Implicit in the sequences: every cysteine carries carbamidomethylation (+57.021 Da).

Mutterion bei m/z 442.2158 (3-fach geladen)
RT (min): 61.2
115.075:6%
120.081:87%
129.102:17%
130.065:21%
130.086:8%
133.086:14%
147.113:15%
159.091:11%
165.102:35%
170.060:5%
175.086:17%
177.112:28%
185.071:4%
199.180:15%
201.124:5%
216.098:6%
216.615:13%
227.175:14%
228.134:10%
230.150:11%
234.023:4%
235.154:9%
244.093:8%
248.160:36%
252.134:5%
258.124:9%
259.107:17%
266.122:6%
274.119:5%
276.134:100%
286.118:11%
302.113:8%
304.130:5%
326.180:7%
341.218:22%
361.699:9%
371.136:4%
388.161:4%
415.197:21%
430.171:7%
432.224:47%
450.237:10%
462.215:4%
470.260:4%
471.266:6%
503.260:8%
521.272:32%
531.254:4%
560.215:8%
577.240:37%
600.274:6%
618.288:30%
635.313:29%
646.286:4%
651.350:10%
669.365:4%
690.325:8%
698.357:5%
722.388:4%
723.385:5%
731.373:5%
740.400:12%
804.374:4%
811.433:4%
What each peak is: 147.113 [y1 +K] | 248.160 [y2 +T] | 450.237 [y3 +W[Oxidation]] | 521.272 [y4 +A] | 635.313 [y5 +N] | 276.134 [b2 +FQ] | 462.215 [b3 +W] | 577.240 [b4 +D] | 690.325 [b5 +L] | 804.374 [b6 +N] | 129.102 [y1-H2O] | 130.086 [y1-NH3] | 230.150 [y2-H2O] | 432.224 [y3-H2O] | 216.615 [y3-H2O++] | 503.260 [y4-H2O] | 252.134 [y4-H2O++] | 618.288 [y5-NH3] | 731.373 [y6-NH3] | 258.124 [b2-H2O] | 259.107 [b2-NH3] | 560.215 [b4-NH3] | 228.134 [internal LN] | 274.119 [internal AW[Oxidation]] | 286.118 [internal W[Oxidation]T-H2O] | 302.113 [internal WD] | 304.130 [internal W[Oxidation]T] | 388.161 [internal NAW[Oxidation]] | 415.197 [internal WDL] | 430.171 [internal QWD] | 120.081 [immonium F] | 159.091 [immonium W]
Top candidate: FQWDLNAW[Oxidation]TK
Certainty: strong, 90%
PTMs: oxidation on W8
Formula: C63H85N15O17
Monoisotopic mass: 1323.6248 Da
Precursor mass error: +0.6 ppm
Explained intensity: 67%
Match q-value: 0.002
Protein's organism: Homo sapiens
Observed mass: 1323.626 Da
Residues whose order the peaks leave open: F1-Q2

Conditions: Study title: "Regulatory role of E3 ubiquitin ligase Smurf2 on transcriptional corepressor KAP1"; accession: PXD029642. The sample under study is from Homo sapiens. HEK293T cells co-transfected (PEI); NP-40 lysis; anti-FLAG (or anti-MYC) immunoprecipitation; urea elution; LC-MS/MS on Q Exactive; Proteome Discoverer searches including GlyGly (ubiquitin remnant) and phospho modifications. Sample details: strain: HEK293T; material: cells; genotype: FLAG-KAP1 overexpression. The enzyme used for digestion was trypsin. Acquired on Q Exactive with HCD.